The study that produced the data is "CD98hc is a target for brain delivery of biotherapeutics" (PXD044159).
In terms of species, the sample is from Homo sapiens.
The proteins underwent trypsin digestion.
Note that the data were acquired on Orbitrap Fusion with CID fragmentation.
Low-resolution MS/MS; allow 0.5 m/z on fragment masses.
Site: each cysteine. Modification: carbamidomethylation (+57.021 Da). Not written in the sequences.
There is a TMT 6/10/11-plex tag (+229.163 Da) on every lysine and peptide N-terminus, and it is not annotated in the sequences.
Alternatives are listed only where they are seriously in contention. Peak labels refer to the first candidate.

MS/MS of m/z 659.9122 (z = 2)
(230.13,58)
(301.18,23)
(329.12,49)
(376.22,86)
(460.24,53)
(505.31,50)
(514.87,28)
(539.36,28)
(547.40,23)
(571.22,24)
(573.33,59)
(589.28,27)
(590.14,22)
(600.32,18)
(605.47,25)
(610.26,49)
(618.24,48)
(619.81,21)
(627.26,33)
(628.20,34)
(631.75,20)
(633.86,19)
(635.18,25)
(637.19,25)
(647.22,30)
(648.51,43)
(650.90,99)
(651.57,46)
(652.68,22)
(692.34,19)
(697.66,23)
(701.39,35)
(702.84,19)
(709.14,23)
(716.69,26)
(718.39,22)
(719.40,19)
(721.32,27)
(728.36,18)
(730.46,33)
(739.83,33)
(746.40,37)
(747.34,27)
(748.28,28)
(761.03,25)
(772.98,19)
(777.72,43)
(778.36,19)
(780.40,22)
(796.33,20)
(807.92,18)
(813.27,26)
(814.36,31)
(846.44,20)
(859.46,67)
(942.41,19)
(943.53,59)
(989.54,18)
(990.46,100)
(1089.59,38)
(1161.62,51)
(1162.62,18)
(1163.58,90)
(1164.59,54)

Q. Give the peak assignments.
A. 301.18 (a1) | 329.12 (b1) | 376.22 (y1) | 460.24 (b2) | 505.31 (y2) | 573.33 (b3) | 600.32 (y3-H2O) | 618.24 (y3) | 650.90 (parent-H2O++) | 701.39 (b4) | 728.36 (y4-H2O) | 746.40 (y4) | 814.36 (b5) | 859.46 (y5) | 943.53 (b6) | 990.46 (y6)

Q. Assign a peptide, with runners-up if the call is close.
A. VMLQLEK
ID confidence: 0.99

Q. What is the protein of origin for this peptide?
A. Inositol polyphosphate-5-phosphatase A (INPP5A, Q14642), residues 277 to 283.